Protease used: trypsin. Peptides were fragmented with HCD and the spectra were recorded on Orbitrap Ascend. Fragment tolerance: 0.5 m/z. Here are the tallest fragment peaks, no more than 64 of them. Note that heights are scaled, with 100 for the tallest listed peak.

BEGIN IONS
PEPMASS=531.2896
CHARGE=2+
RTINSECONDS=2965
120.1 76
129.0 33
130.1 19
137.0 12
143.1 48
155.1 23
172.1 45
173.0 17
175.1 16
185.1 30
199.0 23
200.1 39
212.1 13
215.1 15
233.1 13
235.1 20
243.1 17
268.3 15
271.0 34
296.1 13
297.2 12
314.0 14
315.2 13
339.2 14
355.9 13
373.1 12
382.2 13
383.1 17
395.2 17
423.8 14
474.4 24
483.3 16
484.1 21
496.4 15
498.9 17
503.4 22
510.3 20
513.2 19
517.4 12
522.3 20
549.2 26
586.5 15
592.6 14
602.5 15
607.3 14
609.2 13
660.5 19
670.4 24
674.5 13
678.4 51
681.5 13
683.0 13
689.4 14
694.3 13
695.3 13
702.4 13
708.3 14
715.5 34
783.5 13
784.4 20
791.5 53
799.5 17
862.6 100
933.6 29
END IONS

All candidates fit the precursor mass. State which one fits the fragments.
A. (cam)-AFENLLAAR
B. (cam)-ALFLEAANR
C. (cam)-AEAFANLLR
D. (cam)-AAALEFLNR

D

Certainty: very likely
Peaks accounted for: 120.1 F immonium, 129.0 b1, 172.1 a2, 175.1 y1, 200.1 b2, 243.1 a3, 271.0 b3, 513.2 b5, 522.3 p-H2O++, 549.2 y4, 678.4 y5, 791.5 y6, 862.6 y7, 933.6 y8